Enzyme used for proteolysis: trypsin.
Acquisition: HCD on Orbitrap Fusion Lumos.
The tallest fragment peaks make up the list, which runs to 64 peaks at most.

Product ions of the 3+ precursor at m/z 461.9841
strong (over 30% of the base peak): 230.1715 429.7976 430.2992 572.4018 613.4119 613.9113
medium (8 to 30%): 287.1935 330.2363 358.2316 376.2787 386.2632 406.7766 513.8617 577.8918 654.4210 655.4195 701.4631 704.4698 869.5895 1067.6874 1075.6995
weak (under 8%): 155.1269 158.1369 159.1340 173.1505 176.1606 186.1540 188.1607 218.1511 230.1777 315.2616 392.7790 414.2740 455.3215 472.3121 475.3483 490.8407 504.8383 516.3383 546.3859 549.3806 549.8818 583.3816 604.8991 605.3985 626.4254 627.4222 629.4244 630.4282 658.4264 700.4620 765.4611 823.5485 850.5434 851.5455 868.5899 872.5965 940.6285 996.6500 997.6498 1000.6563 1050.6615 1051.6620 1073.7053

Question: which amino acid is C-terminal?
Residue: lysine (K).

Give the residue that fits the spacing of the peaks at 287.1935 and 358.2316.
The residue mass of alanine (A) is 71.0371, which matches the gap of 71.0381.

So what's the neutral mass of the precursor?
Result 1382.930 Da; calc: (m/z − 1.00728) × 3.

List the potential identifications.
[TMT6plex]-GAPK[TMT6plex]PVK[TMT6plex] [fairly confident, 95%]

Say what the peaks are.
230.1715 intact tag, 287.1935 b1, 330.2363 a2, 358.2316 b2, 376.2787 y1, 406.7766 b4^2, 475.3483 y2, 504.8383 b6^2, 513.8617 y5^2, 549.3806 y6^2, 549.8818 y6^2+i, 572.4018 y3